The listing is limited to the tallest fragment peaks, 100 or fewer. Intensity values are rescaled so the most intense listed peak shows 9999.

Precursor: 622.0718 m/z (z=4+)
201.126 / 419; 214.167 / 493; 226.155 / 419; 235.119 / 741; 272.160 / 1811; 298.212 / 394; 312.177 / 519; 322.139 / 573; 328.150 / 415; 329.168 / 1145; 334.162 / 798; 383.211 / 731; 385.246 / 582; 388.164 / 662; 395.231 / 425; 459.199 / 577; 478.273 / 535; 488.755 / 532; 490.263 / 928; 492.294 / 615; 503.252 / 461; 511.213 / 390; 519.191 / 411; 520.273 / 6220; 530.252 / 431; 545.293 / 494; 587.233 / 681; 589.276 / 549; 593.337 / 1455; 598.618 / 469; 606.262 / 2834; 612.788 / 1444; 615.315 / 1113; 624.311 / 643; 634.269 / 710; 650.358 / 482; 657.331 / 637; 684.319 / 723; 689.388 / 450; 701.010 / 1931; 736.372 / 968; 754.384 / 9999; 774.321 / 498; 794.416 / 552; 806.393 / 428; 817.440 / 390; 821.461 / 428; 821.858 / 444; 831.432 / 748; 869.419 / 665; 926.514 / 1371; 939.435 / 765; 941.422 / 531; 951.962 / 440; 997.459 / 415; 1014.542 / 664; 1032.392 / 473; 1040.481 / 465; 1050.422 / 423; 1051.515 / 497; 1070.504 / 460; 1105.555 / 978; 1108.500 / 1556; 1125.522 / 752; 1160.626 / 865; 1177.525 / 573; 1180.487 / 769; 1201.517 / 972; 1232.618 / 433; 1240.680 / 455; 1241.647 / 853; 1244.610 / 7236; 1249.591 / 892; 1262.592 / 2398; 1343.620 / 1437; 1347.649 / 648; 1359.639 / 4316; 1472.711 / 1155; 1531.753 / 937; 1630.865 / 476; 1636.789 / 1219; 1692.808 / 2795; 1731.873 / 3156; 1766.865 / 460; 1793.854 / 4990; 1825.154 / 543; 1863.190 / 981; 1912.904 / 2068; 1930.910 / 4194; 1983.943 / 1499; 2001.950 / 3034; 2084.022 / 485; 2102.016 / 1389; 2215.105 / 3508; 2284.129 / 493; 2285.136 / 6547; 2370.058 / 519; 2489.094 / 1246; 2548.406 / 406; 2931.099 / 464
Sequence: SLALVAHTGYLPHQQDPHHAHR (99%)
PTMs: none; Chemical formula: C110H165N37O30; Precursor mass error: +2.3 ppm; Backbone bonds with an ion: 17 of 21; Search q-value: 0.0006; From protein: DmX-like protein 1 (Dmxl1, Q6PNC0); Residues: 322-343; Precursor neutral mass: 2484.258 Da; Order not shown by the fragments: S1-L2, G9-Y10, Q15-D16, H21-R22
Fragment assignments: 201.13 (b2); 235.12 (internal-PH); 272.16 (b3); 298.21 (internal-LAL); 312.18 (y2); 322.14 (internal-TGY); 329.17 (y5^2); 383.21 (y3); 385.25 (b4); 459.20 (internal-HTGY); 520.27 (y4); 598.62 (y15^3); 606.26 (internal-PHQQD); 657.33 (y5); 701.01 (y18^3); 754.38 (y6); 997.46 (y8); 1108.50 (y9-NH3); 1125.52 (y9); 1262.59 (y10); 1359.64 (y11); 1472.71 (y12); 1692.81 (y14); 1731.87 (b16); 1793.85 (y15); 1912.90 (y16-H2O); 1930.91 (y16); 1983.94 (y17-H2O); 2001.95 (y17); 2285.14 (y20)

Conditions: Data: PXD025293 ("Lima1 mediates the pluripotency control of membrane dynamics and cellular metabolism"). Sampled organism(s): Mus musculus. The sample: treatment: proximity-dependent biotinylation of Lima1 interactors; extract: anti-biotin antibody enrichment of biotinylated peptides. Peptides were generated by digestion with trypsin. The spectra were recorded on timsTOF Pro. The peak lists were processed by MaxQuant, which moves fragments of known charge to their 1+ m/z.